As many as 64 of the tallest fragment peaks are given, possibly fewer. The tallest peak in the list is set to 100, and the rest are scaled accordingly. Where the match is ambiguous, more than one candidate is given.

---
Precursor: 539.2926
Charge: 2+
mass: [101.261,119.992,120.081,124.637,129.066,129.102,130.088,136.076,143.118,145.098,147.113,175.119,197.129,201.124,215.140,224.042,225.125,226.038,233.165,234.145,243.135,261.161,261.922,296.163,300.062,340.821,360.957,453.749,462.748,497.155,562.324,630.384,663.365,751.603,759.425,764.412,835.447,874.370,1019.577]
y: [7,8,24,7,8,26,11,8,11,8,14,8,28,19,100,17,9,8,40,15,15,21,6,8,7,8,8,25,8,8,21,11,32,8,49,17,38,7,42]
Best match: EIATTGTGLSK 99%
Monoisotopic mass: 1076.5714 Da
Precursor error: -0.7 ppm
Species: Bacillus subtilis
Neutral mass: 1076.571 Da
Peaks accounted for:
215.14	a2+
835.45	y9+
663.37	y7+
129.10	y1-H2O+
562.32	y6+
764.41	y8+
243.14	b2+
234.15	y2+
147.11	y1+
130.09	y1-NH3+
225.13	b2-H2O+
296.16	b3-H2O+

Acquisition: Sample species: Bacillus subtilis subsp. subtilis str. 168. Sample conditions: strain: 168. Cleaved with trypsin. Data acquired on Q Exactive.